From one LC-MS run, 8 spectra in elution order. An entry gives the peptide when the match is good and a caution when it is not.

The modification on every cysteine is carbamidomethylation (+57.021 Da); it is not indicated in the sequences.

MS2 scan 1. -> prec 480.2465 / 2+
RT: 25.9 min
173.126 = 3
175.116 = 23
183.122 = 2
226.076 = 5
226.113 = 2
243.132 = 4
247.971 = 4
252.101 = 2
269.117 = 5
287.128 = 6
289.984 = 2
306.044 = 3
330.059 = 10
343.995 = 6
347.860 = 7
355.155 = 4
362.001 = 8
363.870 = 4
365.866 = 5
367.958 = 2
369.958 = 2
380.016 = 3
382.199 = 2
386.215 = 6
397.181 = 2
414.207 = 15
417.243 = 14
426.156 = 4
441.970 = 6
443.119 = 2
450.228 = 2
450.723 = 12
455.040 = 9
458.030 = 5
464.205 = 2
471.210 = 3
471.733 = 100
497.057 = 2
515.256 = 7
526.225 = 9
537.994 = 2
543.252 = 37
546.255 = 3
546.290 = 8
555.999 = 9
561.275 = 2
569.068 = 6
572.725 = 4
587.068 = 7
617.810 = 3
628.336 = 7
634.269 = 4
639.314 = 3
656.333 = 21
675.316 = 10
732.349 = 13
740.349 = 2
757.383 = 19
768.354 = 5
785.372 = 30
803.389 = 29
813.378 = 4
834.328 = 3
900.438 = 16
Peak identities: y1 (175.12); y3 (417.24); y4 (546.29); y6 (732.35); y7 (803.39); b4 (414.21); b5 (543.25); b6 (656.33); b7 (785.37); b4-17 (397.18); b5-17 (526.23); b6-17 (639.31); b7-17 (768.35); a4 (386.22); a5 (515.26); a6 (628.34); a7 (757.38); p-17^2 (471.73); internal EL (243.13)
Candidates, best first:
1) RAGEELER | 85%
Formula: C38H66N14O15; Precursor neutral mass: 958.478 Da

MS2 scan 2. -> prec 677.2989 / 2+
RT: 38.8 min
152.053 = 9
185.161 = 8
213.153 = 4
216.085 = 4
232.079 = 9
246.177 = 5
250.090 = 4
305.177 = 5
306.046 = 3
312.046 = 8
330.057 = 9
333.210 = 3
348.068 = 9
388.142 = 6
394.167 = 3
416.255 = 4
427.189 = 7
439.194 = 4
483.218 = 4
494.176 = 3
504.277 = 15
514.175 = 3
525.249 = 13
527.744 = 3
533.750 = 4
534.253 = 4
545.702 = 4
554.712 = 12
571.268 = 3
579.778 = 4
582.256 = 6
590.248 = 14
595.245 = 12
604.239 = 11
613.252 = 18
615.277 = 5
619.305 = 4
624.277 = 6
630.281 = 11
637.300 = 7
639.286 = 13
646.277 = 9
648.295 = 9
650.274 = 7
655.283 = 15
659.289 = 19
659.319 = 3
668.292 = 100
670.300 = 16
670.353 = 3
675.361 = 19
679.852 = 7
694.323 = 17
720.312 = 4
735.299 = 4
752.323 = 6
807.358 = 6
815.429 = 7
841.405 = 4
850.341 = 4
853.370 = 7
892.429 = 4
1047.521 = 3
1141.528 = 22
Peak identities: no assignments
Candidates, best first: not identified
Precursor neutral mass: 1352.583 Da

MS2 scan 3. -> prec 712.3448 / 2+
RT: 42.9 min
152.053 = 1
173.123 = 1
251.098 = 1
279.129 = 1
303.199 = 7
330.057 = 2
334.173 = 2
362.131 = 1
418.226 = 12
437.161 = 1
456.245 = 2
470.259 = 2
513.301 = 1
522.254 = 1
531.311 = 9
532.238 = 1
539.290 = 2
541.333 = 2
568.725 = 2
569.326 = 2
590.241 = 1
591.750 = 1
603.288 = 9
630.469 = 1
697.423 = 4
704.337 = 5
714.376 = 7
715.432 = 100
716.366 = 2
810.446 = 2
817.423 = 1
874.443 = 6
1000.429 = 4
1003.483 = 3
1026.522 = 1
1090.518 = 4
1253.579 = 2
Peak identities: y5 (603.29); y6 (704.34); y7 (817.42); y8 (874.44); y9 (1003.48); y10 (1090.52); y11 (1253.58); b3 (334.17); y5-64 (539.29); y8-64 (810.45); y10-64 (1026.52); b5-18 (532.24)
Candidates, best first:
1) AVYSEGLTPM(ox)SPR | 98%
Formula: C61H98N16O21S; Precursor neutral mass: 1422.675 Da; Termini: one end was not made by the enzyme

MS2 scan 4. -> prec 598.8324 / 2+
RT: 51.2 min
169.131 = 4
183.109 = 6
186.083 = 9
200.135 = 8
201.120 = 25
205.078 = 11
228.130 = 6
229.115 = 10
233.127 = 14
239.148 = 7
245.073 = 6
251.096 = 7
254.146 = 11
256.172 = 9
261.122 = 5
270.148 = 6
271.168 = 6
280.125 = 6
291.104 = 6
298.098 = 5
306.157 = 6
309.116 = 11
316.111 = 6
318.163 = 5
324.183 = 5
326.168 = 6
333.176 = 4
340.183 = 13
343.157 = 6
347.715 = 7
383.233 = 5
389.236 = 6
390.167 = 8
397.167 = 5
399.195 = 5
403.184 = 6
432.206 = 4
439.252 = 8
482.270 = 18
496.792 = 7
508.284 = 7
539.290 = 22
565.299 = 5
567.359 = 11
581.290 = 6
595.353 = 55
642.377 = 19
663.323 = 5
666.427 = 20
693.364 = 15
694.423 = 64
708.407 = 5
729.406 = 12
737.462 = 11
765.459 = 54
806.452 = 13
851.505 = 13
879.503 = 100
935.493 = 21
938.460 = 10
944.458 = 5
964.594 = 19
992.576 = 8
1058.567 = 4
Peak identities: y2 (205.08); y3 (318.16); y4 (432.21); b2 (256.17); b4 (482.27); b5 (595.35); b6 (694.42); b6^2 (347.72); b7 (765.46); b7^2 (383.23); b8 (879.50); b9 (992.58); b9^2 (496.79); b2-17 (239.15); a5 (567.36); a6 (666.43); a7 (737.46); a8 (851.51); a9 (964.59); internal LD (229.12); internal PEL (340.18); internal NLD (343.16); internal PELV (439.25)
Candidates, best first:
1) VRPELVANLDA | 99%
Formula: C52H89N15O17; Precursor neutral mass: 1195.650 Da; Termini: one end was not made by the enzyme

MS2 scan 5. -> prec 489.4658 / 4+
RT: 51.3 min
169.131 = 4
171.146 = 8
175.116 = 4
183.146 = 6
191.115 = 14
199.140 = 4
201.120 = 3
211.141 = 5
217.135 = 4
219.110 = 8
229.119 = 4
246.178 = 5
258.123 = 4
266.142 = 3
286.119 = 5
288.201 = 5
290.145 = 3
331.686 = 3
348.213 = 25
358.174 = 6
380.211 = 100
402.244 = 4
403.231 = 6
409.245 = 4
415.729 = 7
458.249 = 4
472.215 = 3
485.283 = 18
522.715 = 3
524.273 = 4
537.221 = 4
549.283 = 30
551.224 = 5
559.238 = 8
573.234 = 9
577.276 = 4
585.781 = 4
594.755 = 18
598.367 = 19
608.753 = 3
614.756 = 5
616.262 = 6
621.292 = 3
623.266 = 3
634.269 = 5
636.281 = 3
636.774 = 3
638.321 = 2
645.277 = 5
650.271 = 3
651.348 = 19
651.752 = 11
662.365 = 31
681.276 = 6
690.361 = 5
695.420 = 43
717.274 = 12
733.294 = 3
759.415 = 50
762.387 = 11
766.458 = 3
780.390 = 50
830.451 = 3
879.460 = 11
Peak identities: y2 (246.18); y3 (409.25); y4 (524.27); y5 (638.32); b4 (458.25); y5-17 (621.29); a2 (217.14)
Candidates, best first:
1) LMNVEYQATGATNDYVK with a calcium ion in place of two protons (+37.947 Da); the site is not settled | 40%
Precursor neutral mass: 1953.834 Da

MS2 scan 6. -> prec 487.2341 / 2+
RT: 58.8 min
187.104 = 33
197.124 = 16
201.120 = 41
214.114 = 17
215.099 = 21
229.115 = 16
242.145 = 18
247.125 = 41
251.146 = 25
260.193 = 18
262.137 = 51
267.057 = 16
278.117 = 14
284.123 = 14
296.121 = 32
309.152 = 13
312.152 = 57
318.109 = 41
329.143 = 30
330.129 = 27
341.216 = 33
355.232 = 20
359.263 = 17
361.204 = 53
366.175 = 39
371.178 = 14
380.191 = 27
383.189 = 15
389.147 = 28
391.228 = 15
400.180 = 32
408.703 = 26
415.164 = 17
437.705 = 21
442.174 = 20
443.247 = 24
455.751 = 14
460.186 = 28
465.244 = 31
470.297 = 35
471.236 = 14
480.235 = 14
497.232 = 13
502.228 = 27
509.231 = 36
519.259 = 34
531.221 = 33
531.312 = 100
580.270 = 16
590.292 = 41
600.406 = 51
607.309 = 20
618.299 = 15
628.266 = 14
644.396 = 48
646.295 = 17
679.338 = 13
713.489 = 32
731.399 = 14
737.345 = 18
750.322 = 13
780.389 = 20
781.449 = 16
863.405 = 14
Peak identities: y2 (247.13); y4 (443.25); b3 (214.11); b5 (460.19); b6 (531.22); b7 (628.27); y2-18 (229.12); b5-18 (442.17)
Candidates, best first:
1) AAAMDAPVDL | 70%
Precursor neutral mass: 972.454 Da

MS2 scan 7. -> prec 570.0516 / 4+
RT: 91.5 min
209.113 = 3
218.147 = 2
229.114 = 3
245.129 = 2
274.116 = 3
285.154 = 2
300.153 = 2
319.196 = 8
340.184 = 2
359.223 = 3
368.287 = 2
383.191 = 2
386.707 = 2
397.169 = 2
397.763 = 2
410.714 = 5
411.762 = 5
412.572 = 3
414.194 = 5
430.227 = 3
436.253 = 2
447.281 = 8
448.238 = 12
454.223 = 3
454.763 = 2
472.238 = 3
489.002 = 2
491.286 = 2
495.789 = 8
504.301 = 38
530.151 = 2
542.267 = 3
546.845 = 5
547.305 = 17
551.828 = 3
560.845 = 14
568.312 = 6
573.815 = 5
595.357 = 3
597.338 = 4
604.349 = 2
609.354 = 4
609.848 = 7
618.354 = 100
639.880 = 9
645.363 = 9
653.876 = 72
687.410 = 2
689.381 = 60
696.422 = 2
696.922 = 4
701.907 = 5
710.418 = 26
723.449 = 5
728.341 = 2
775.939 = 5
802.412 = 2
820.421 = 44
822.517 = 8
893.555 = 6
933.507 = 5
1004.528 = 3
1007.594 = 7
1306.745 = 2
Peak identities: no assignments
Candidates, best first: not identified
Precursor neutral mass: 2276.177 Da

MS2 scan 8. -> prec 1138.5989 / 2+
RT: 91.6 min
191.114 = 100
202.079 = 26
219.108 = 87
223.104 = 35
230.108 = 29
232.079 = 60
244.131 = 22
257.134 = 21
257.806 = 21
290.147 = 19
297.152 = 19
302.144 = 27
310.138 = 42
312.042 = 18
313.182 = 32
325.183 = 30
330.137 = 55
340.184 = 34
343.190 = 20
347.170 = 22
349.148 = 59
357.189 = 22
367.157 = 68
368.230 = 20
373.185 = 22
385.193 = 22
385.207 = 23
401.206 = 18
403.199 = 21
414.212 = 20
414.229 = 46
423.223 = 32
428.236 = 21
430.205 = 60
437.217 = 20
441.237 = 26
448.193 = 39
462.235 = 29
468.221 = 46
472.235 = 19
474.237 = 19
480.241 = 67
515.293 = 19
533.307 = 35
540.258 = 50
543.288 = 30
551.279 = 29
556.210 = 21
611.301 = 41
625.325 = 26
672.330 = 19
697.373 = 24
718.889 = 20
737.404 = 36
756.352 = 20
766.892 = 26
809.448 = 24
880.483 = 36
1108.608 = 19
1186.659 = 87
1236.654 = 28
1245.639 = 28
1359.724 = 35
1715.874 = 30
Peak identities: y2 (223.10); y3 (310.14); y4 (367.16); y5 (480.24); y6 (551.28); y13 (1359.72); y16 (1715.87); b2 (219.11); b3 (290.15); b4 (347.17); b11 (1186.66); y4-18 (349.15); y5-18 (462.24); b5-18 (430.21); b6-18 (543.29); b7-18 (672.33); a2 (191.11); internal GSG (202.08); internal AALG (313.18); internal PLE (340.18); internal EAAL (385.21); internal PLEEA (540.26); internal PLEEAA (611.30)
Candidates, best first:
1) AFAGTIENLIRPLEEAALGSGF | 99%
Formula: C103H162N26O32; Precursor neutral mass: 2275.183 Da; Termini: one end was not made by the enzyme

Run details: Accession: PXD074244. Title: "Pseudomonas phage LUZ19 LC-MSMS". The sample material stems from Pseudomonas phage LUZ19. The peptides result from digestion with trypsin. Data were collected on impact II.